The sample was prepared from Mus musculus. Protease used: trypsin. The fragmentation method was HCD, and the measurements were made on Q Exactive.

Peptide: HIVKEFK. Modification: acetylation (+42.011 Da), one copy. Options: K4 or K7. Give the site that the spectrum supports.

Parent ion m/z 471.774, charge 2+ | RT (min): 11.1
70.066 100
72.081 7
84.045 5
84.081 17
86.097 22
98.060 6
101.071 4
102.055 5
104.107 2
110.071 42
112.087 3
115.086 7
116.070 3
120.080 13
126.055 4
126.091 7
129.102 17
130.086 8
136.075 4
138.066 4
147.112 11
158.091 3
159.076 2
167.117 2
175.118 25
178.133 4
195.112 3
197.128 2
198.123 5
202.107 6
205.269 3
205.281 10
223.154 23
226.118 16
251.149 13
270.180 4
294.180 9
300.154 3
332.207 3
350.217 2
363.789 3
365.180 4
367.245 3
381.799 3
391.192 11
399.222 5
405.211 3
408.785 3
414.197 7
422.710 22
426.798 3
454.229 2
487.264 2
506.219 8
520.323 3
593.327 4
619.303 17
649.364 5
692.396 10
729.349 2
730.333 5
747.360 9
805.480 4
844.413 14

The peptide is HIVK[+42.0106]EFK; the site is K4. Ion evidence (y1 at 147.112, y2 at 294.180 and b5 at 649.364) fits K4, not K7.

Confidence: 99%
Ion assignments: Imm-H = 110.071; a2 = 223.154; Imm-L/I = 86.097; y1-H2O = 129.102; Imm-K-NH3 = 84.081; b2 = 251.149; Imm-F = 120.080; y1 = 147.112; y5 = 692.396; y2 = 294.180; y1-NH3 = 130.086; Imm-V = 72.081; Imm-K(ac)-NH3 = 126.091; Imm-E-H2O = 84.045; b5 = 649.364; Imm-E = 102.055; int VK[+42.0106]E = 399.222; y6 = 805.480; y4 = 593.327; b4 = 520.323; y3-H2O = 405.211; b3-H2O = 332.207; b3 = 350.217